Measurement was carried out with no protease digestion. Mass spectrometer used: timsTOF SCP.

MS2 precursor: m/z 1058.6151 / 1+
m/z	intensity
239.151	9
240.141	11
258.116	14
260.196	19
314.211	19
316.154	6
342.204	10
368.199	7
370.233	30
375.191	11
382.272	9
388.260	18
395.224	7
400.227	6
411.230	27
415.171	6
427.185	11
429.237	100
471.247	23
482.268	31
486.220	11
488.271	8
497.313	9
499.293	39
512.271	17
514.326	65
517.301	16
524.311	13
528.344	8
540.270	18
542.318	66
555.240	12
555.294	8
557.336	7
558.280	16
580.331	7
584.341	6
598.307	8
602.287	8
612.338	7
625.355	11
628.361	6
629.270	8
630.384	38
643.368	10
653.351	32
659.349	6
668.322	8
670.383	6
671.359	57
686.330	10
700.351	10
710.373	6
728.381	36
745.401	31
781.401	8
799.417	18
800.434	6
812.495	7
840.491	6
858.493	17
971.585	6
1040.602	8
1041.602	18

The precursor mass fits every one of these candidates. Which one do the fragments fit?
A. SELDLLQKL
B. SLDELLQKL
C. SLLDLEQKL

C, peptide SLLDLEQKL.

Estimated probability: 99%
Ions assigned: 260.196 = y2; 314.211 = b3; 342.204 = LLD internal; 388.260 = y3; 411.230 = b4-H2O; 429.237 = b4; 471.247 = LDLE internal; 486.220 = DLEQ internal; 499.293 = y4-H2O; 514.326 = a5; 517.301 = y4; 524.311 = b5-H2O; 542.318 = b5; 630.384 = y5; 643.368 = a6; 653.351 = b6-H2O; 671.359 = b6; 728.381 = y6-NH3; 745.401 = y6; 781.401 = b7-H2O; 799.417 = b7; 800.434 = b7+i; 840.491 = y7-H2O; 858.493 = y7; 971.585 = y8; 1040.602 = precursor-H2O; 1041.602 = precursor-NH3